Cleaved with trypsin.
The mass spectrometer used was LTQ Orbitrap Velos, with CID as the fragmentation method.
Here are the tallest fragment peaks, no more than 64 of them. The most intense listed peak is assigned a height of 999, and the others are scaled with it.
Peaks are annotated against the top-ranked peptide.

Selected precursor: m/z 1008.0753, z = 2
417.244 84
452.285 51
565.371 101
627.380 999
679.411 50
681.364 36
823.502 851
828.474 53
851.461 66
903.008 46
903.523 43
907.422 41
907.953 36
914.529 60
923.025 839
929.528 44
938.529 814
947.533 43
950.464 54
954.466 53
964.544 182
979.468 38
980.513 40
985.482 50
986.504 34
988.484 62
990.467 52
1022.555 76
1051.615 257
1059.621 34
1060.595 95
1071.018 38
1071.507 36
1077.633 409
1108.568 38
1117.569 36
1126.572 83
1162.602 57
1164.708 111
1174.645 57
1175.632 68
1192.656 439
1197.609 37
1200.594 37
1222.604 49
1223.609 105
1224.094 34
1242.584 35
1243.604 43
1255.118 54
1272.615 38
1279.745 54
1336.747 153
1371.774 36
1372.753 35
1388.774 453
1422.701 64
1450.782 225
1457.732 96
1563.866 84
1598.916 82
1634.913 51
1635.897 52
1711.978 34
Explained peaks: y3 +LER (417.244) | y5 +PL (627.380) | y7 +PV (823.502) | y8 +D (938.529) | y9 +L (1051.615) | y10 +L (1164.708) | y12 +GD (1336.747) | y13 +N (1450.782) | y14 +I (1563.866) | y15 +A (1634.913) | y17(2+) +PI (923.025) | b5 (452.285) | b6 +I (565.371) | b7 +N (679.411) | b9 +GD (851.461) | b10 +L (964.544) | b11 +L (1077.633) | b12 +D (1192.656) | b14 +PV (1388.774) | b16 +PL (1598.916) | b17 +L (1711.978) | b11-18 (1059.621) | b11-17 (1060.595) | b12-18 (1174.645) | b12-17 (1175.632)
First choice: GIPIAINGDLLDPVPLLER - 99%
Formula: C92H155N23O27
Calculated monoisotopic mass: 2014.1463 Da
Mass error: -5.1 ppm
Matched intensity: 77%
Cleavages seen: 12 of 18
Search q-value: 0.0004
Residues whose order the peaks leave open: G1-I2, P3-I4, G8-D9, P13-V14, P15-L16, E18-R19